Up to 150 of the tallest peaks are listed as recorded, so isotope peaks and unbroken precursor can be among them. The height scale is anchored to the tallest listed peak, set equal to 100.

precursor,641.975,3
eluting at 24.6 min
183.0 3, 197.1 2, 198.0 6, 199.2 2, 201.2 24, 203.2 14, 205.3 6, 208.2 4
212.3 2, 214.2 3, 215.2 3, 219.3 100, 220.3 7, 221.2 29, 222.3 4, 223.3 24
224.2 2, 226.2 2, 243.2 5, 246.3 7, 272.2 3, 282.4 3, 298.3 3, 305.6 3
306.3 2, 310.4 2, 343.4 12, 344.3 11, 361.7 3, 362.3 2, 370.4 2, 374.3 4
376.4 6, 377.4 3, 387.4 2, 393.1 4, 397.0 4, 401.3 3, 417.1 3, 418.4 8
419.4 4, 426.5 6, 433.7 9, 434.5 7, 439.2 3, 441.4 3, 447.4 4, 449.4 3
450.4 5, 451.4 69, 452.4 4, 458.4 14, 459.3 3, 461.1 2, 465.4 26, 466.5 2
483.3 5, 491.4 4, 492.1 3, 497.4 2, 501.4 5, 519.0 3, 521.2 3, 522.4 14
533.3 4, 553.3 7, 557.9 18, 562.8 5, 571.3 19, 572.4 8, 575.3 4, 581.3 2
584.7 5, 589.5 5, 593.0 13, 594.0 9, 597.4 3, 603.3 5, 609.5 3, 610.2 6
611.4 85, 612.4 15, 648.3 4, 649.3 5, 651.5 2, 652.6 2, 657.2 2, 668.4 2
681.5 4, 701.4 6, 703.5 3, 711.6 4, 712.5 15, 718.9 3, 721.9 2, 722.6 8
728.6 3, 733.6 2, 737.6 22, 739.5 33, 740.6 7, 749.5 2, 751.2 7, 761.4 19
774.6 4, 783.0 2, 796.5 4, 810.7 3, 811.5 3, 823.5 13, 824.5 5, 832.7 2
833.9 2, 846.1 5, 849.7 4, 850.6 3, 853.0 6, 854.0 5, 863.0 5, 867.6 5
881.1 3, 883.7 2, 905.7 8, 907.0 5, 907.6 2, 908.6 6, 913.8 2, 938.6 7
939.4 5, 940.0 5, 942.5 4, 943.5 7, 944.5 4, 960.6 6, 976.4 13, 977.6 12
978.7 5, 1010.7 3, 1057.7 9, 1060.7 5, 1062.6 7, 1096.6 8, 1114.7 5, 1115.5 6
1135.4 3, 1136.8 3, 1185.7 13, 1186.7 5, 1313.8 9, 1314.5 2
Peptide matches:
1) [+304.2054]-C[+57.0215]TDDFNGAQC[+57.0215]K[+304.2054] (firm)
Elemental formula: C65[13C]14H126N22[15N]2O27S2
Theoretical neutral mass: 1922.9076 Da
Cleavages seen: 9 of 10
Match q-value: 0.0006
Residues the ladder does not order: T2-D3
Assigned peaks:
451.4  y1
452.4  y1 iso1
465.4  b1
466.5  b1 iso1
557.9  b7++
611.4  y2
612.4  y2 iso1
681.5  b3
737.6  b10++
739.5  y3
740.6  y3 iso1
796.5  b4
867.6  y5
943.5  b5
944.5  b5 iso1
1057.7  b6
1114.7  b7
1185.7  b8
1186.7  b8 iso1
1313.8  b9

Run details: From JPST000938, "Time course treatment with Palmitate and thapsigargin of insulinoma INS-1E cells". The biological material was derived from Rattus rattus. The sample: material: INS-1E insulinoma cells; strain: INS-1E. The proteins underwent trypsin digestion. The instrument in this experiment was LTQ Orbitrap Velos; ions were fragmented by CID. Expect fragment mass errors of up to 0.5 m/z.